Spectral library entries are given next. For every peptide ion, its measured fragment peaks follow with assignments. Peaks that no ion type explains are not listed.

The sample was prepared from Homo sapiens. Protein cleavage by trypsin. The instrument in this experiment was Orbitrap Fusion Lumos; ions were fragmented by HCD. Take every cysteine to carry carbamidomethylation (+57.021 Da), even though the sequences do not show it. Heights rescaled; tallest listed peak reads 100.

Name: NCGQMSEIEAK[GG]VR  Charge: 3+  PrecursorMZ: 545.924
175.118 14 y1
186.087 9 int. GQ
199.071 6 int. SE-H2O
215.139 11 int. EI-CO
217.081 8 int. SE
225.123 3 int. EI-H2O
243.135 7 int. EI
258.055 4 b2-NH3
274.186 13 y2
275.081 14 b2
330.110 3 int. MSE-H2O
346.118 6 int. CGQ
348.121 4 int. MSE
349.701 11 y5-H2O^2
415.247 4 y6^2
443.136 5 b4-NH3
460.161 14 b4
516.325 18 y3
574.177 4 b5-NH3
587.363 65 y4
591.203 10 b5
698.395 5 y5-H2O
716.404 100 y5
789.263 8 b7-H2O
790.254 6 b7-NH3
807.274 23 b7
829.489 34 y6
958.529 11 y7
1045.565 22 y8
Assignment confidence: 0.99

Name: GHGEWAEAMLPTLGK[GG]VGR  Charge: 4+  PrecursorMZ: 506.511
232.140 11 y2
331.214 11 y3
471.281 100 y8^2
527.823 19 y9^2
567.239 9 b5
620.259 9 b6-H2O
630.370 35 y5
638.271 33 b6
743.455 30 y6
767.314 20 b7
838.353 16 b8
844.500 26 y7
941.555 81 y8
Assignment confidence: 0.99